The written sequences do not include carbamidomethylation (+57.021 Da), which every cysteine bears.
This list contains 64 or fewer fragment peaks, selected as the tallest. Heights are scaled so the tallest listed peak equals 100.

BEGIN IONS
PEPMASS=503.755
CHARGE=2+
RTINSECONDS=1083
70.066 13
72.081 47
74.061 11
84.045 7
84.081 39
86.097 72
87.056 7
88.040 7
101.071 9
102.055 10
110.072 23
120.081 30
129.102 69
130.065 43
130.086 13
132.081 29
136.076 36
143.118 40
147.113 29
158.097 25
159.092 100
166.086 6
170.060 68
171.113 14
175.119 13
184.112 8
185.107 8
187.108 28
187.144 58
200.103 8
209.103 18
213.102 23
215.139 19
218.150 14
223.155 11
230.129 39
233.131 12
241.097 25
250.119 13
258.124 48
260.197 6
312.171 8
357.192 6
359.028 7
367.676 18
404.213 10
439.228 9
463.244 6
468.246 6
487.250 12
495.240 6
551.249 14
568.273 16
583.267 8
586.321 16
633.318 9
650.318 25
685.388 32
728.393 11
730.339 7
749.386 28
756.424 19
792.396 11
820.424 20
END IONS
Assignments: y1 +K 147.113; y2 +A 218.150; y4 +GE 404.213; y5 +M(ox) 551.249; y6 +V 650.318; y7 +V 749.386; y8 +A 820.424; b2 +WA 258.124; b3 +V 357.192; y1-H2O 129.102; y1-NH3 130.086; y5-CH4SO 487.250; y6-CH4SO 586.321; y7-CH4SO 685.388; y8-CH4SO 756.424; a2 230.129; p-NH3²⁺ 495.240; imm(V) 72.081; imm(E-H2O) 84.045; imm(K-NH3) 84.081; imm(E) 102.055; imm(W) 159.092
Best candidate: WAVVM(ox)GEAK, probability 99%
Formula: C45H71N11O13S; Share of listed intensity explained: 43%; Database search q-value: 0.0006; Stretches of unproven order: G6-E7

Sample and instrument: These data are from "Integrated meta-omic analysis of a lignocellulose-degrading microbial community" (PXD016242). Recorded for this sample: organism: SEM1b microbial consortium (Ruminiclostridium thermocellum, Coprothermobacter proteolyticus, Methanothermobacter thermautotrophicus and others); material: cells from culture; medium: spruce cellulose medium; time: 38 h. The peptides come from proteins digested with trypsin. MS/MS on Q Exactive, fragmentation by HCD.